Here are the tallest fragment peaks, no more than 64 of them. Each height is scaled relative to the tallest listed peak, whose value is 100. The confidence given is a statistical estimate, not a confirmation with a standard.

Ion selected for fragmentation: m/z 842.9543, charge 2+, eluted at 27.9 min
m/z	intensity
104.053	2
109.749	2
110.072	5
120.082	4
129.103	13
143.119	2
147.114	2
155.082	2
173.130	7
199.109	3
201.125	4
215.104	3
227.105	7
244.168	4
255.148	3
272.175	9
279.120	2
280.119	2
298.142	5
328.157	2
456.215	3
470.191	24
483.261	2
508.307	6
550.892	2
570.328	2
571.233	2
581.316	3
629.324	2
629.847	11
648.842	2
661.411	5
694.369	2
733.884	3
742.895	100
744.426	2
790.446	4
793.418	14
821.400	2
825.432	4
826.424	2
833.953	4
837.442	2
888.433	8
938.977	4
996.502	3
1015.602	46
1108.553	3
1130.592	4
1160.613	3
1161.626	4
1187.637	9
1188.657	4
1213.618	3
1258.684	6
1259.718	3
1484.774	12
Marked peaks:
mz,ion
272.175,y2 +PR
661.411,y5 +YLI
790.446,y6 +E
1015.602,y8 +PK
508.307,y8++
1187.637,y10 +GD
1258.684,y11 +A
629.847,y11++
694.369,y12++ +E
1484.774,y13 +P
742.895,y13++
793.418,y14++ +T
201.125,b2 +VT
255.148,y2-NH3
733.884,y13-H2O++
173.130,a2
833.953,parent-H2O++
199.109,internal TP
227.105,internal PE
298.142,internal PEA
470.191,internal PEAGD
Proposed sequence: VTPEAGDPKEYLIPR
Estimated confidence: confident
Modified residues: none | Molecular formula: C76H121N19O24 | Monoisotopic mass: 1683.8832 Da | Precursor error: +6.4 ppm | Cleavages seen: 9 of 14 | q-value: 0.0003 | From protein: DNA-directed RNA polymerase subunit beta' (rpoC, A0A4P6HIE3) | Residues: 1167-1181 | Order taken from the database: G6-D7, P8-K9, Y11-I13, P14-R15

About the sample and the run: Sample conditions: material: cells; genotype: wild type; treatment: electron donor: ethanol; dose: 20 mM; medium: sulfate basal medium with cobalt and vitamin B12; time: mid-exponential phase. The digest was prepared with trypsin. Spectra from Orbitrap Exploris 480, fragmentation method HCD.